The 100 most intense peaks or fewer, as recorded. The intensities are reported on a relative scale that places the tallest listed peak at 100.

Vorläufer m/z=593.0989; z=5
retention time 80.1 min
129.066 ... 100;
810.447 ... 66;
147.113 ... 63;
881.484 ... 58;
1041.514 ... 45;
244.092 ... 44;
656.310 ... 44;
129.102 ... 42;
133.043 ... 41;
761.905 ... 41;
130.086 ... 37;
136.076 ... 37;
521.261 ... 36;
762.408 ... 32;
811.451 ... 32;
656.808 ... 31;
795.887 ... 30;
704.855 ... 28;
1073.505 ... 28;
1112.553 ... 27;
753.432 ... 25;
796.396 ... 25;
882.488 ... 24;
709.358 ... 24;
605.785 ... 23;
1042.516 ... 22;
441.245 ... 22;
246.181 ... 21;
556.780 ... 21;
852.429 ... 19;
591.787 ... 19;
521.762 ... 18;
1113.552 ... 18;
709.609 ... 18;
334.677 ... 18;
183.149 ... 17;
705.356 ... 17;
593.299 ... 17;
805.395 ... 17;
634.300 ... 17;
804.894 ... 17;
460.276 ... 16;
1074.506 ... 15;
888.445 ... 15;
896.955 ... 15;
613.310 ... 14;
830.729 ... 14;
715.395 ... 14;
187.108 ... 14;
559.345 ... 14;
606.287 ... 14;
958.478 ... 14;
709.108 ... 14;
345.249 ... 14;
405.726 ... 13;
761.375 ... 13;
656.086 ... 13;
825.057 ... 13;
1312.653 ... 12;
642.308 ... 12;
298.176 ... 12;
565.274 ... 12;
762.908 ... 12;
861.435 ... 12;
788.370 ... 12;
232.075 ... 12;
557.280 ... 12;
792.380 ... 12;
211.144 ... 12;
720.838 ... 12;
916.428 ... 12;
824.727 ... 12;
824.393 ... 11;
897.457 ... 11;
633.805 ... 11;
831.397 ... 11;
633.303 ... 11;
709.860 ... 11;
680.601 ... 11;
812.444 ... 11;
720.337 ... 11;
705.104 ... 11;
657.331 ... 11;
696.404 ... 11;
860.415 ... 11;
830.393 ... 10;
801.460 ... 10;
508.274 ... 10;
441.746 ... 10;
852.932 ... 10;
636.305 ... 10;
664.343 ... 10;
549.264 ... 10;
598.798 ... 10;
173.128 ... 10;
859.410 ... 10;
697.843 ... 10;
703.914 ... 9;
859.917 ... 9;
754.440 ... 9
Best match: GADVNRMTALGDHTPLSLAC[Carbamidomethyl]AGGHVDVVK
Certainty: 99%
Monoisotopic mass: 2960.4597 Da | Mass error: -0.5 ppm | Share of listed intensity explained: 55% | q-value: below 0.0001 | Protein match: Ankyrin repeat domain-containing protein 17 isoform X1 (LOC113496677, A0A7E5VUF2) | Position in protein: 615-643 | Protein's organism: Trichoplusia ni | Measured neutral mass: 2960.458 Da | Residues whose order the peaks leave open: G1-A2, V4-R6, M7-A9, L10-T14, P15-L18
Explained peaks: 129.066 b2; 129.102 y1-18; 130.086 y1-17; 133.043 Imm-C(cam); 147.113 y1; 173.128 y3^2; 183.149 internal-PL-28; 211.144 internal-PL; 232.075 internal-AC[Carbamidomethyl]; 244.092 b3; 246.181 y2; 298.176 internal-PLS; 345.249 y3; 405.726 y8^2; 441.245 y9^2; 441.746 y9^2 isotope; 460.276 y4; 508.274 y15^3; 521.261 y10^2; 521.762 y10^2 isotope; 556.780 y11^2; 557.280 y11^2 isotope; 559.345 y5; 613.310 b6; 696.404 y6; 720.337 b14^2; 720.838 b14^2 isotope; 753.432 y7; 754.440 y7 isotope; 761.905 y15^2; 762.408 y15^2 isotope; 762.908 y15^2 2nd isotope; 810.447 y8; 811.451 y8 isotope; 881.484 y9; 882.488 y9 isotope; 916.428 b9; 958.478 y19-17^2; 1041.514 y10; 1042.516 y10 isotope; 1112.553 y11; 1113.552 y11 isotope

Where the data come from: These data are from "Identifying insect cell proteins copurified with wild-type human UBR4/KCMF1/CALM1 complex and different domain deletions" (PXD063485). The sample derives from Trichoplusia ni. Digested with trypsin. These are HCD spectra acquired on Orbitrap Exploris 480.